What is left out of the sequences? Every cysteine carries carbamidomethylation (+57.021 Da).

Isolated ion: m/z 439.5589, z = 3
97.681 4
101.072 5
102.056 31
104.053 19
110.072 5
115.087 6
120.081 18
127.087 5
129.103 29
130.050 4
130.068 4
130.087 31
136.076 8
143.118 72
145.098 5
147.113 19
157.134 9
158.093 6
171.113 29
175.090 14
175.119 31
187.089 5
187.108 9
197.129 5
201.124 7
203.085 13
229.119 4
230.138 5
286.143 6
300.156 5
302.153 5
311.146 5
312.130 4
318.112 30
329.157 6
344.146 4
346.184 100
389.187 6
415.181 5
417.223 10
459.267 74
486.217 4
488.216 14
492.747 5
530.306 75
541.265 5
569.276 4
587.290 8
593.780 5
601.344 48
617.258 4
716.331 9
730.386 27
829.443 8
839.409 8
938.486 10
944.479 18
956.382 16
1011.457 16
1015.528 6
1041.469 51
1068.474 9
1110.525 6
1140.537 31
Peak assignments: 346.184 [y3], 530.306 [y5], 459.267 [y4], 143.118 [a2], 601.344 [y6], 102.056 [Imm-E], 175.119 [y1], 318.112 [int MAD], 171.113 [b2], 730.386 [y7], 104.053 [Imm-M], 944.479 [y9], 175.090 [int MA-CO], 488.216 [b5], 203.085 [int MA], 716.331 [b7], 829.443 [y8], 587.290 [b6], 201.124 [int VE-CO], 329.157 [y3-NH3], 1015.528 [y10], 158.093 [y1-NH3], 415.181 [int ADVE], 300.156 [int VEA], 230.138 [y4^2+], 302.153 [b3], 229.119 [int VE], 569.276 [b6-H2O], 344.146 [int DVE]
Interpretation: AVMADVEAALGNR
Confidence: 0.99
Modifications: none | Matched intensity: 64% | Backbone bonds with an ion: 10 of 12 | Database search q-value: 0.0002 | Measured neutral mass: 1315.655 Da | Order not fixed by the main ion series: A1-V2, G11-N12

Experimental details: Derived from Enterobacter cloacae. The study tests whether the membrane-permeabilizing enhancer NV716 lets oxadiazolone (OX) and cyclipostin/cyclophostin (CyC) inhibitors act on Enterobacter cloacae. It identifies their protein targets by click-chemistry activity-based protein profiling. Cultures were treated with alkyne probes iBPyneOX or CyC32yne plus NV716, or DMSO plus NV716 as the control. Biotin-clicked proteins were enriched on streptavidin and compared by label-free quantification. Experimental condition: strain: ATCC 23355; material: cell lysate; extract: streptavidin enrichment of click-labelled proteins. Proteins were cut into peptides with trypsin. Spectra were acquired on Q Exactive Plus. Fragment peaks have been charge-reduced to 1+ wherever their charge could be determined.